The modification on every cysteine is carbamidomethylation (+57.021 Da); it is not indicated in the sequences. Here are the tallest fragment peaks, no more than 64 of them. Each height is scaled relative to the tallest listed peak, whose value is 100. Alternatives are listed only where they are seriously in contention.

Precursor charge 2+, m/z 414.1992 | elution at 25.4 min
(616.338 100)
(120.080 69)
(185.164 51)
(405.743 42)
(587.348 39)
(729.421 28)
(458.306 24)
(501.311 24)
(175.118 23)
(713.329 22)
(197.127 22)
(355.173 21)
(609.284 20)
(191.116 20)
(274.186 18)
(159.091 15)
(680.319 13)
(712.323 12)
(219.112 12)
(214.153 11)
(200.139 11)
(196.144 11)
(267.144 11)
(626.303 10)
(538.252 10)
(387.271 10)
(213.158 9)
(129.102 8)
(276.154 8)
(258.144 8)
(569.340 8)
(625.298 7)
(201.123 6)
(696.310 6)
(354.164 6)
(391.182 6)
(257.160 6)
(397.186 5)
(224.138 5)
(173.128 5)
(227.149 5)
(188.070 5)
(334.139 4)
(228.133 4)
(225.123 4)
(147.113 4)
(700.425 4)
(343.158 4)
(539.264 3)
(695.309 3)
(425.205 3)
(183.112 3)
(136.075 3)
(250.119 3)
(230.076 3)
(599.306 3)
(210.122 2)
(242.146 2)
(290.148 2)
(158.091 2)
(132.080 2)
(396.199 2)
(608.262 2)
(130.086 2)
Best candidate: FAAFDEK
Conf.: 0.99
Chemical formula: C39H54N8O12; Precursor mass error: -2.7 ppm; Explained intensity: 23%; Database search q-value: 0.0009; Protein: DNA ligase IV (lig-4, Q95YE6); Protein positions: 480-486; Protein's organism: Caenorhabditis elegans; Observed mass: 826.384 Da; Order not shown by the fragments: none
Labelled peaks: 147.113: y1 +K | 276.154: y2 +E | 391.182: y3 +D | 538.252: y4 +F | 609.284: y5 +A | 680.319: y6 +A | 219.112: b2 +FA | 290.148: b3 +A | 129.102: y1-H2O | 130.086: y1-NH3 | 258.144: y2-H2O | 191.116: a2 | 334.139: internal AFD | 120.080: immonium F

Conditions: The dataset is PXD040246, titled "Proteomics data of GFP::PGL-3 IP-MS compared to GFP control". Sample source (organism): Caenorhabditis elegans. Experimental condition: material: embryos; treatment: heat stress (26 °C); extract: GFP-Trap immunoprecipitation. Proteins were subjected to digestion with trypsin. Instrument: Orbitrap Exploris 480, HCD.